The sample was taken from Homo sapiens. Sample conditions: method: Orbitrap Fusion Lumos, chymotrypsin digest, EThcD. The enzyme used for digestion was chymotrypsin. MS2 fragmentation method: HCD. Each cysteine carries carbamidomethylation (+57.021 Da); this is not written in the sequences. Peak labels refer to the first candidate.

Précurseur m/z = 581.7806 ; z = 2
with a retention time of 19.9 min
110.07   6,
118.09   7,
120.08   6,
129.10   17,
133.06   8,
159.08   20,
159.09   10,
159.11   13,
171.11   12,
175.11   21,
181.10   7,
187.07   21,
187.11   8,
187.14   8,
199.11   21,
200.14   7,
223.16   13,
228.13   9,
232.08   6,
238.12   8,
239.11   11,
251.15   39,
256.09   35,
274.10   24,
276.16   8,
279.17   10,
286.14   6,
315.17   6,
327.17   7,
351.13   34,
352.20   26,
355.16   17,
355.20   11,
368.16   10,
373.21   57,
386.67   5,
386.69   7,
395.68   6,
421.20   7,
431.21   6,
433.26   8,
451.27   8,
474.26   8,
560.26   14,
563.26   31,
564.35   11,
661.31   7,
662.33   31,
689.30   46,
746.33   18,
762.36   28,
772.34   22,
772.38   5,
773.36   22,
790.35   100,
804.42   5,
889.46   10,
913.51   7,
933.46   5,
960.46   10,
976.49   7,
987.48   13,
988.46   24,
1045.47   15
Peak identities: 133.06 y(2) | 563.26 y(6) | 662.33 y(7) | 889.46 y(9) | 976.49 y(10) | 187.07 b(2) | 274.10 b(3) | 773.36 y(8)-17 | 256.09 b(3)-18 | 355.16 b(4)-18 | 159.08 a(2) | 315.17 int. SVQ | 431.21 int. KACA
Best candidate: DASVQVKACAGG (90%)
Molecular formula: C46H79N15O18S | Error: +1.6 ppm | Bonds covered: 5 of 11 | Order not fixed by the main ion series: D1-A2, V4-Q5, K7-A10
Apparently also in the isolation window: RNTGMETPTGV [z=2] - 118.09 y(1) | 175.11 y(2) | 276.16 y(3) | 373.21 y(4) | 474.26 y(5) | 560.26 b(5) | 689.30 b(6) | 790.35 b(7) | 988.46 b(9) | 1045.47 b(10)